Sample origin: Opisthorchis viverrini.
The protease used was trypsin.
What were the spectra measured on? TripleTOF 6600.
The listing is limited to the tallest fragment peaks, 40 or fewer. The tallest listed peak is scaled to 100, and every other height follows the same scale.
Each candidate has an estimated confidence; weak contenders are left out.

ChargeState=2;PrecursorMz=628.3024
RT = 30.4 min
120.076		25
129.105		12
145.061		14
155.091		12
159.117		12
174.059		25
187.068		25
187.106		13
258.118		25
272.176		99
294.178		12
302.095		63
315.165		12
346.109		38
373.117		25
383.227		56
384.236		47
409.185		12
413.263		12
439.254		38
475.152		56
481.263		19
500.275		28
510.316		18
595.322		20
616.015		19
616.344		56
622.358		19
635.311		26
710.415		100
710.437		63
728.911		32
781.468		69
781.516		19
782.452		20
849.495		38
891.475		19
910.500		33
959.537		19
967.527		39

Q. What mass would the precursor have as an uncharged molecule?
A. 1254.590 Da, which is the difference m/z − 1.00728 multiplied by 2.

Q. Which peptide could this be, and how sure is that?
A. [+42.0106]-MDGEAPIIDPR (0.99)

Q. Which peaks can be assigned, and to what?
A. 174.059 b(1)+ | 272.176 y(2)+ | 346.109 b(3)+ | 439.254 internal PIID | 475.152 b(4)+ | 500.275 y(4)+ | 710.415 y(6)+ | 781.468 y(7)+ | 910.500 y(8)+ | 967.527 y(9)+